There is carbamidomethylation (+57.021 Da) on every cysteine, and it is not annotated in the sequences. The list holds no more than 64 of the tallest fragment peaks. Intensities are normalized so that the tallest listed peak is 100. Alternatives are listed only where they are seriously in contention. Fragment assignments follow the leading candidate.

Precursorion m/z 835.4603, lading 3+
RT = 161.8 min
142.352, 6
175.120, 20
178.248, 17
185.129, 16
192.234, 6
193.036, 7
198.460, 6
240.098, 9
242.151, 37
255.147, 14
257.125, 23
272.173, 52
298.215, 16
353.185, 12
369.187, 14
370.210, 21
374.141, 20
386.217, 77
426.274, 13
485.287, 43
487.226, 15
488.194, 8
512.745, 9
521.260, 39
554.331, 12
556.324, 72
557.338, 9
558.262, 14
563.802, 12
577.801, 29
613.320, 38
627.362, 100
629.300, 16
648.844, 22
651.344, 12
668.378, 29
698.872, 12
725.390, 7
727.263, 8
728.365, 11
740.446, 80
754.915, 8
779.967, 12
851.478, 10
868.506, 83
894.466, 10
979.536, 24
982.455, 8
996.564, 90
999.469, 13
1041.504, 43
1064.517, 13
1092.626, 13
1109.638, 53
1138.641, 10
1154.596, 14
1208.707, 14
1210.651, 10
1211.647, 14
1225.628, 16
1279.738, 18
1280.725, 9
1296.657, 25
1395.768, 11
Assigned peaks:
y1 +R: 175.12
y2 +P: 272.17
y3 +N: 386.22
y4 +V: 485.29
y5 +A: 556.32
y6 +A: 627.36
y7 +L: 740.45
y8 +Q: 868.51
y9 +Q: 996.56
y10 +L: 1109.64
y11 +V: 1208.71
b2 +AL: 185.13
b3 +I: 298.22
b4 +Q: 426.27
b5 +Q: 554.33
b6 +N: 668.38
b8 +PE: 894.47
b9 +M(+15.99): 1041.50
b10 +L: 1154.60
b11 +A: 1225.63
b12 +A: 1296.66
y2-NH3: 255.15
y3-NH3: 369.19
y8-NH3: 851.48
y9-NH3: 979.54
y10-NH3: 1092.63
b6-NH3: 651.34
IQ internal: 242.15
QQ internal: 257.13
IQQ internal: 370.21
PEM(+15.99) internal: 374.14
PEM(+15.99)L internal: 487.23
PEM(+15.99)LA internal: 558.26
PEM(+15.99)LAA internal: 629.30
Shortlist:
* ALIQQNPEM(+15.99)LAAVLQQLAAVNPR | 0.99
Modifications: oxidation on M9
Formula: C109H186N32O33S
Theoretical neutral mass: 2503.3581 Da
Share of listed intensity explained: 74%
Protein match: UV excision repair protein RAD23 (rad-23, Q23451)
Location: 210-232
Species: Caenorhabditis elegans
Order not shown by the fragments: A1-L2, P7-E8

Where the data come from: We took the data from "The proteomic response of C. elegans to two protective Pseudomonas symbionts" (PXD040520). Sample source (organism): Caenorhabditis elegans. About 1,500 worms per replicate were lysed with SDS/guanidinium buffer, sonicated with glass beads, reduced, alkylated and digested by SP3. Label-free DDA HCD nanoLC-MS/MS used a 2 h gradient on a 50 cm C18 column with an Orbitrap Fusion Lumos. Conditions of this sample: material: whole body; genotype: wild type; treatment: Pseudomonas lurida MYb11; time: 12 h post L4 (young adult); medium: peptone-free medium plates. Protease used: trypsin. Spectra from Orbitrap Fusion Lumos, fragmentation method HCD.